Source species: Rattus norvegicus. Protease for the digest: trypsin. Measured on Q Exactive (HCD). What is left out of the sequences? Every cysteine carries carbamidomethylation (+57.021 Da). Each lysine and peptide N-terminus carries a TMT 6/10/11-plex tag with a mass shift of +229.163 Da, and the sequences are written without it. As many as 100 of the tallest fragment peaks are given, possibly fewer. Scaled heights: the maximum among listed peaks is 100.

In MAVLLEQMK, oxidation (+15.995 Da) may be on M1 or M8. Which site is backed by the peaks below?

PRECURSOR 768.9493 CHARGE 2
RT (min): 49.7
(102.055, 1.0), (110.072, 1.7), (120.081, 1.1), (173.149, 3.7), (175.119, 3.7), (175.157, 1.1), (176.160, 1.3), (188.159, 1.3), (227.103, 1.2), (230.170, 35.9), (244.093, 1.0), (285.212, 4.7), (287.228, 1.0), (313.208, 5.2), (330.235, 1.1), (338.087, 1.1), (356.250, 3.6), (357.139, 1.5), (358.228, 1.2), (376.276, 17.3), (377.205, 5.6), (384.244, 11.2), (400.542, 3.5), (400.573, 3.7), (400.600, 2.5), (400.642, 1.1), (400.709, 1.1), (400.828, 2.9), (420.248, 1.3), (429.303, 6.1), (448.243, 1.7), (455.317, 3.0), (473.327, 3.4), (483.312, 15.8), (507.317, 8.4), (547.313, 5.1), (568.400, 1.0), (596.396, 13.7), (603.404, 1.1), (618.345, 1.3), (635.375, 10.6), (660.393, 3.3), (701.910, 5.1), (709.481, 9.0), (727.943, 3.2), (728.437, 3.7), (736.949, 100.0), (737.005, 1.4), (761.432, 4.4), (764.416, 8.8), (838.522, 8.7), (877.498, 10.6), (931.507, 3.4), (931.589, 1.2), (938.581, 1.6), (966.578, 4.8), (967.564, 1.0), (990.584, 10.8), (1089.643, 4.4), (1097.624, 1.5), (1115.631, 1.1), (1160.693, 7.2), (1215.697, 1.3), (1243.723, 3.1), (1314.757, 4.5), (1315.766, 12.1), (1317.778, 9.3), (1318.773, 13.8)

M1 is the site: M[+15.9949]AVLLEQMK. A fit to y3 at 635.375, y5 at 877.498 and y6 at 990.584 is obtained with M1 and not with M8.

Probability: 99%
Fragment matches: Imm-E 102.055; cleaved tag 230.170; y1 376.276; b1 377.205; b2-CH4SO 384.244; a2 420.248; b2 448.243; b3-CH4SO 483.312; y2 507.317; b3 547.313; b4-CH4SO 596.396; y3-NH3 618.345; y3 635.375; b4 660.393; b5-CH4SO 709.481; precursor-CH4SO(2+) 736.949; y4 764.416; b6-CH4SO 838.522; y5 877.498; b7-CH4SO 966.578; y6 990.584; y7 1089.643; b8-CH4SO 1097.624; y8 1160.693